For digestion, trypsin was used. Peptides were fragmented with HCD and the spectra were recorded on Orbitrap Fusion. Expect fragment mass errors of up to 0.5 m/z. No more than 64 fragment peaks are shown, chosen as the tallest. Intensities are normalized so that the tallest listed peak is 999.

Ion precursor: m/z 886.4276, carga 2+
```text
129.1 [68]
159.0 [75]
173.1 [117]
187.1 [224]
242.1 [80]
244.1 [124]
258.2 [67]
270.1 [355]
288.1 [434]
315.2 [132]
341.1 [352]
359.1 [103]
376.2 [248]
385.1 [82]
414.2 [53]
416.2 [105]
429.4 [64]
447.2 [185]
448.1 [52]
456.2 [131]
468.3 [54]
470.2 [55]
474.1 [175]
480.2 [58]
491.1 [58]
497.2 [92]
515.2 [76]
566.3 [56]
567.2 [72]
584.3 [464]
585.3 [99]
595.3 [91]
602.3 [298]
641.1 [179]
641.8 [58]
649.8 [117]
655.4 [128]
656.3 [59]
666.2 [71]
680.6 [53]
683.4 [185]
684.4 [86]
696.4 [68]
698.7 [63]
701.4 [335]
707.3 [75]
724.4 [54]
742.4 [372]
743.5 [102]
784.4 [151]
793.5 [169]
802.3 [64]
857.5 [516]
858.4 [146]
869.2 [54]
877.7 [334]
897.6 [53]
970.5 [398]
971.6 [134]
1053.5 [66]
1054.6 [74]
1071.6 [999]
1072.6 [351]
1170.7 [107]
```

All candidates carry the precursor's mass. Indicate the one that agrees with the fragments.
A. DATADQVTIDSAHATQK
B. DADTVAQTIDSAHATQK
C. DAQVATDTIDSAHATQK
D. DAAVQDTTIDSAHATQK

DATADQVTIDSAHATQK, option A.

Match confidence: very strong, 99%
Peaks accounted for:
y1-H2O 129.1
a2 159.0
b2 187.1
y2-NH3 258.2
b3-H2O 270.1
b3 288.1
b4-H2O 341.1
b4 359.1
y3 376.2
y4 447.2
y4 13C 448.1
b5-H2O 456.2
b5 474.1
y5-H2O 566.3
y5 or b6-H2O 584.3
b6 602.3
y12-H2O++ 641.1
y12++ 649.8
y6 655.4
y6 13C 656.3
b7-H2O 683.4
b7 701.4
y7-H2O 724.4
y7 742.4
y7 13C 743.5
b8-H2O 784.4
y15++ 793.5
b8 802.3
y8 857.5
y8 13C 858.4
precursor-H2O++ 877.7
b9-H2O 897.6
y9 970.5
y9 13C 971.6
y10-H2O 1053.5
y10-NH3 1054.6
y10 1071.6
y10 13C 1072.6
y11 1170.7